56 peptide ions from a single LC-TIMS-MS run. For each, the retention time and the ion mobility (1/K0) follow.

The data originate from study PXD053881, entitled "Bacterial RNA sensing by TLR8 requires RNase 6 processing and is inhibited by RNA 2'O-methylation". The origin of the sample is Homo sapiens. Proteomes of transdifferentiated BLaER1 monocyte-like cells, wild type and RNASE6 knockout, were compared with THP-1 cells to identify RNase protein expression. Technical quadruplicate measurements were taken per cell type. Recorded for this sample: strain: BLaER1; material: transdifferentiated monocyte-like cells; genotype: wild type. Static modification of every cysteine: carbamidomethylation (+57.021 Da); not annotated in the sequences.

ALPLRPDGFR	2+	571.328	38.3	0.904
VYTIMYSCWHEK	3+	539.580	49.7	0.834
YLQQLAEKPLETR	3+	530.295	40.4	0.865
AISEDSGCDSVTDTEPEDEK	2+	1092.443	25.8	1.180
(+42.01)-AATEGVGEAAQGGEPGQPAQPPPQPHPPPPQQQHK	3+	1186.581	37.9	1.136
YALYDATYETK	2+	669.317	43.3	0.951
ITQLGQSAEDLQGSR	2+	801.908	34.3	1.036
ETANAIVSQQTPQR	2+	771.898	21.8	1.005
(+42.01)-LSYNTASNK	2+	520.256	17.5	0.841
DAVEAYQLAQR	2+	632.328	37.8	0.924
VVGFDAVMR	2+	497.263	51.6	0.826
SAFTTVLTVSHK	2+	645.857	42.2	0.973
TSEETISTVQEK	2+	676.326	15.3	0.942
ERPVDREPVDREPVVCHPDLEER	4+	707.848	28.9	0.902
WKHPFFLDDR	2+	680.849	45.2	0.962
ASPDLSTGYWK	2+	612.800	45.1	0.912
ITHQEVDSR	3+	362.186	3.0	0.691
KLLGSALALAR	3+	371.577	43.9	0.723
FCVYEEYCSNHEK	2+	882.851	31.6	1.075
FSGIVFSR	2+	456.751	49.1	0.797
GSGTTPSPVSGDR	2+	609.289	9.2	0.870
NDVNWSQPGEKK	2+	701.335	12.6	0.956
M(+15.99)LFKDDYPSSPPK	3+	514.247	33.0	0.760
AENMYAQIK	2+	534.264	22.6	0.869
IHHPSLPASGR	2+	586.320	9.5	0.909
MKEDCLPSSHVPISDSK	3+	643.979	26.8	0.841
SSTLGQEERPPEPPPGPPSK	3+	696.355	28.8	0.868
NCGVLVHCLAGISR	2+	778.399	47.5	1.071
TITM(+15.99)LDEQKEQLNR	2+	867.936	25.2	1.094
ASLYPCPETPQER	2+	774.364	35.5	1.029
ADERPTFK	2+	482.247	7.9	0.757
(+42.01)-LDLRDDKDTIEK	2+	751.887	33.0	1.026
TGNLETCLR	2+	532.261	21.7	0.849
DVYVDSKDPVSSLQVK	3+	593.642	52.2	0.796
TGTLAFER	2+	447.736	24.4	0.789
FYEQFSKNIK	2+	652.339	35.0	0.992
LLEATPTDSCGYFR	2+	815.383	54.7	1.040
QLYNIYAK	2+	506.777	33.6	0.867
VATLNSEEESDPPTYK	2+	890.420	30.5	1.080
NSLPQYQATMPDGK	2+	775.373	39.4	0.993
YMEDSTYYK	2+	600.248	22.1	0.926
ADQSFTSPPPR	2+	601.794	17.3	0.883
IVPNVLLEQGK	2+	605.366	52.5	0.929
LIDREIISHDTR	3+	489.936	21.5	0.802
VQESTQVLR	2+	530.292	14.2	0.855
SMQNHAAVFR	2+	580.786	11.6	0.872
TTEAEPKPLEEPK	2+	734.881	14.1	1.036
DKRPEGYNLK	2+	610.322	7.6	0.928
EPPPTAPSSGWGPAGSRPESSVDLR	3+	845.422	49.2	0.913
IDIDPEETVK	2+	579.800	41.4	0.899
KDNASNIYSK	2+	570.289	6.6	0.876
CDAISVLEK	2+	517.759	39.5	0.846
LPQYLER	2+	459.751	30.3	0.809
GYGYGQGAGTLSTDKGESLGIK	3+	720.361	45.2	0.909
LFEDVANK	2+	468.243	27.3	0.810
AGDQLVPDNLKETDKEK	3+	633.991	24.9	0.891